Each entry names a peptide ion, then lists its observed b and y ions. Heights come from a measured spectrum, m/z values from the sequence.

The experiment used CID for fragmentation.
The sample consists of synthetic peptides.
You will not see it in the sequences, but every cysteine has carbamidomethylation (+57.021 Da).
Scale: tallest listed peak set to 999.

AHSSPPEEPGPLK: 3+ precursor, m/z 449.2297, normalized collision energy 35
511.324 999 = y5
640.366 225 = y6
835.358 177 = b8
480.220 169 = b5
706.315 143 = b7
600.288 138 = b12(2+)
769.409 104 = y7
383.167 81 = b4
414.271 69 = y4
482.261 51 = y9(2+)
433.735 38 = y8(2+)
147.113 31 = y1
866.462 31 = y8
418.183 29 = b8(2+)
357.250 29 = y3
466.709 27 = b9(2+)
577.273 20 = b6
495.220 12 = b10(2+)
296.135 10 = b3
260.197 10 = y2
569.293 9 = y11(2+)
543.746 7 = b11(2+)
130.602 6 = y2(2+)
525.777 6 = y10(2+)
256.166 5 = y5(2+)
385.208 4 = y7(2+)
148.571 3 = b3(2+)
192.087 3 = b4(2+)
207.639 2 = y4(2+)
989.432 1 = b10
963.515 1 = y9
1086.485 1 = b11

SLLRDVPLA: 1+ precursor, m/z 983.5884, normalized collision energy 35
585.336 999 = b5
684.404 534 = b6
894.541 368 = b8
470.309 196 = b4
783.472 125 = y7
670.388 71 = y6
314.207 58 = b3
896.556 53 = y8
781.457 40 = b7
300.192 18 = y3

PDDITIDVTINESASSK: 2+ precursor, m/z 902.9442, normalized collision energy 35
1150.559 999 = y11
936.463 581 = y9
1035.532 401 = y10
722.332 395 = y7
1364.690 350 = y13
796.904 347 = y15(2+)
1263.643 327 = y12
835.416 325 = y8
770.357 322 = b7
869.425 294 = b8
328.114 209 = b3
542.246 149 = b5
739.391 141 = y14(2+)
441.198 127 = b4
655.330 116 = b6
970.473 98 = b9
608.289 85 = y6
479.246 79 = y5
1326.642 65 = b12
392.214 63 = y4
854.418 59 = y16(2+)
1197.600 56 = b11
1083.557 45 = b10
321.177 44 = y3
1571.744 37 = b15
1477.774 36 = y14
632.325 32 = y12(2+)
518.269 31 = y10(2+)
1658.776 19 = b16
1592.801 16 = y15
1484.712 14 = b14
418.211 12 = y8(2+)

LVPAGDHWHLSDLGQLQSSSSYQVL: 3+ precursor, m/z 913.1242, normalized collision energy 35
1254.101 999 = b23(2+)
934.476 319 = b17(2+)
1190.072 210 = b22(2+)
813.905 195 = b15(2+)
1303.635 108 = b24(2+)
721.365 95 = b13(2+)
1111.563 79 = y10
1108.540 76 = b21(2+)
998.479 75 = y9
1065.024 58 = b20(2+)
783.388 35 = y7
1296.643 33 = y12
696.356 25 = y6
1093.037 23 = y19(2+)
749.875 21 = b14(2+)
664.823 17 = b12(2+)
1239.622 16 = y11
1013.495 14 = b9
1312.641 14 = y24(2+)
359.229 13 = y3
1409.727 12 = y13
1179.062 12 = y21(2+)
609.324 11 = y5
876.436 10 = b8
690.357 10 = b7
553.298 10 = b6
607.309 9 = b11(2+)
522.292 9 = y4
1328.638 7 = b12
1498.744 7 = b14
1024.508 6 = y18(2+)
1126.579 6 = b10
1213.611 5 = b11
1441.722 5 = b13
381.250 5 = b4
1524.754 4 = y14
507.251 4 = b9(2+)
1214.580 3 = y22(2+)
438.271 2 = b5
1954.977 2 = b18
310.213 2 = b3
1626.802 1 = b15
1611.786 1 = y15
1867.945 1 = b17
931.468 1 = y17(2+)
1724.870 1 = y16
1739.886 1 = b16

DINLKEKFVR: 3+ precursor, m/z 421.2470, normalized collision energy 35
517.311 999 = y8(2+)
460.290 69 = y7(2+)
403.748 63 = y6(2+)
229.118 38 = b2
175.119 26 = y1
343.161 21 = b3
274.187 20 = y2
678.393 16 = y5
275.179 15 = y4(2+)
339.700 14 = y5(2+)
211.132 14 = y3(2+)
573.853 14 = y9(2+)
549.351 13 = y4
494.777 10 = b8(2+)
544.311 7 = b9(2+)
357.195 7 = b6(2+)
456.245 6 = b4
806.488 6 = y6
713.383 6 = b6
841.478 4 = b7
421.243 3 = b7(2+)
421.256 3 = y3
292.674 2 = b5(2+)
584.340 1 = b5
919.572 1 = y7

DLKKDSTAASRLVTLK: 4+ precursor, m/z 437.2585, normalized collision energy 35
408.769 999 = y7(2+)
506.639 309 = y14(3+)
479.806 280 = y9(2+)
743.915 139 = b14(2+)
573.846 128 = y11(2+)
530.330 87 = y10(2+)
300.671 83 = b5(2+)
496.279 72 = b14(3+)
444.287 71 = y8(2+)
463.940 45 = y13(3+)
533.974 42 = b15(3+)
229.118 39 = b2
544.333 38 = y15(3+)
695.407 34 = y13(2+)
243.158 33 = b4(2+)
631.359 29 = y12(2+)
421.242 27 = y12(3+)
429.574 23 = b12(3+)
147.113 23 = y1
485.308 20 = b4
361.245 19 = y3
687.367 13 = b6
460.313 12 = y4
357.213 12 = b3
462.596 12 = b13(3+)
693.391 12 = b13(2+)
353.889 12 = y10(3+)
260.197 10 = y2
310.835 10 = b9(3+)
382.900 9 = y11(3+)
344.187 9 = b6(2+)
243.838 9 = y6(3+)
600.335 9 = b5
509.264 7 = b10(2+)
759.454 7 = y14(2+)
365.253 6 = y6(2+)
587.315 5 = b11(2+)
320.206 4 = y9(3+)
391.879 3 = b11(3+)
800.457 3 = b15(2+)
788.415 3 = b7
181.126 3 = y3(2+)
263.476 3 = b7(3+)
816.530 2 = y7
887.567 2 = y8
465.748 2 = b9(2+)
272.848 1 = y7(3+)
859.452 1 = b8
930.489 1 = b9
1059.652 1 = y10
815.996 1 = y15(2+)

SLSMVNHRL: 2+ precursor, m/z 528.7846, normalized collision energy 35
428.727 999 = y7(2+)
539.305 417 = y4
856.446 394 = y7
638.373 338 = y5
463.237 249 = b8(2+)
769.366 183 = b7
769.414 183 = y6
288.155 181 = b3
288.203 181 = y2
425.262 132 = y3
385.187 130 = b7(2+)
385.211 130 = y6(2+)
270.156 113 = y4(2+)
201.123 85 = b2
485.269 58 = y8(2+)
319.690 57 = y5(2+)
518.264 32 = b5
632.307 8 = b6
925.467 1 = b8
969.530 1 = y8

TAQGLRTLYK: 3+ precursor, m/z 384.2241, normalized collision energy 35
489.790 999 = y8(2+)
525.309 192 = y9(2+)
425.761 167 = y7(2+)
173.092 93 = b2
340.708 41 = y5(2+)
212.134 23 = y3(2+)
524.308 11 = y4
314.182 7 = b6(2+)
310.176 6 = y2
147.113 6 = y1
397.250 5 = y6(2+)
502.780 5 = b9(2+)
301.151 4 = b3
471.256 3 = b5
423.260 3 = y3
680.409 3 = y5
358.172 2 = b4
841.489 2 = b8
421.248 2 = b8(2+)
627.357 1 = b6
850.515 1 = y7
728.405 1 = b7
793.493 1 = y6

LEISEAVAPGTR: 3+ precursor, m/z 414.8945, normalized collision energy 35
430.241 999 = y4
215.624 514 = y4(2+)
251.143 400 = y5(2+)
742.398 391 = b7
501.278 261 = y5
813.435 153 = b8
643.330 148 = b6
356.218 126 = b3
333.188 70 = y3
400.717 68 = y8(2+)
243.134 60 = b2
175.119 49 = y1
444.233 46 = y9(2+)
565.296 41 = y11(2+)
276.167 34 = y2
336.195 26 = y7(2+)
572.293 19 = b5
600.346 18 = y6
443.250 14 = b4
671.383 8 = y7
167.098 7 = y3(2+)
910.488 1 = b9

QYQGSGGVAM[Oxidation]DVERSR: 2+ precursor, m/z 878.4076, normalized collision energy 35
646.363 999 = y5
814.378 735 = y15(2+)
848.390 384 = b9
1110.452 324 = b11
418.252 175 = y3
761.390 146 = y6
668.817 83 = y13(2+)
490.235 81 = y8(2+)
640.307 69 = y12(2+)
596.791 68 = y11(2+)
547.295 63 = y4
791.352 51 = b15(2+)
1338.563 46 = b13
777.353 36 = b8
1581.696 36 = b15
1192.574 35 = y11
979.463 34 = y8
477.209 27 = b4
262.151 26 = y2
420.188 21 = b3
1336.627 21 = y13
1494.664 18 = b14
908.425 17 = y7
1078.531 12 = y9
564.241 7 = b5
292.129 7 = b2
1627.749 5 = y15
995.425 5 = b10
1209.521 5 = b12
747.836 5 = b14(2+)
568.280 4 = y10(2+)
621.263 4 = b6
1135.552 4 = y10